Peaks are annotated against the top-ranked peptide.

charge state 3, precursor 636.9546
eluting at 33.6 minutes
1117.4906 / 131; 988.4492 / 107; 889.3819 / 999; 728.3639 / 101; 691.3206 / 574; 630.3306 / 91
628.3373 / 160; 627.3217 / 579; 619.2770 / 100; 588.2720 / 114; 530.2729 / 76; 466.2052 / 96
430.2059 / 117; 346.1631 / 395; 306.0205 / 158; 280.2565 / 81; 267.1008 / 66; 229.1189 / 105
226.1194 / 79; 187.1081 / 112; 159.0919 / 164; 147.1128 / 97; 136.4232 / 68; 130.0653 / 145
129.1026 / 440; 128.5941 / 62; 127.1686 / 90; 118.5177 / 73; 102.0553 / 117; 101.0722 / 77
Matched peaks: y4 = 466.2052; y6 +PQ = 691.3206; y6(2+) = 346.1631; b4 = 430.2059; b6 +GT = 588.2720; b8 +WD = 889.3819; b9 +V = 988.4492; b10 +E = 1117.4906; y6-64 = 627.3217; y7-64 = 728.3639; int. PQ = 226.1194; int. VE = 229.1189; immonium Q = 101.0722; immonium E = 102.0553; immonium W = 159.0919
Proposed sequence: ARSDGTWDVETPQGSM[Oxidation]R [90%]
PTMs: oxidation on M16
Molecular formula: C77H121N25O30S
Calculated mass: 1907.8432 Da
Intensity explained: 67%
Backbone bonds with an ion: 7 of 16
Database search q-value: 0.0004
Measured neutral mass: 1907.842 Da
Order taken from the database: A1-D4, G5-T6, W7-D8, P12-Q13, G14-R17

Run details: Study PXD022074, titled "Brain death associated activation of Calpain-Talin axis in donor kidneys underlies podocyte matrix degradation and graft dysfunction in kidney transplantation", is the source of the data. Sample organism: Homo sapiens. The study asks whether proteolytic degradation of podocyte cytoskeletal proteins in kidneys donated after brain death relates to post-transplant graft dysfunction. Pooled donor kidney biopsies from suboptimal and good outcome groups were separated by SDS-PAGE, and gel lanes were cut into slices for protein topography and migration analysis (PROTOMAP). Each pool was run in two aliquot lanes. Protein digestion was performed with trypsin. Instrument: Q Exactive HF.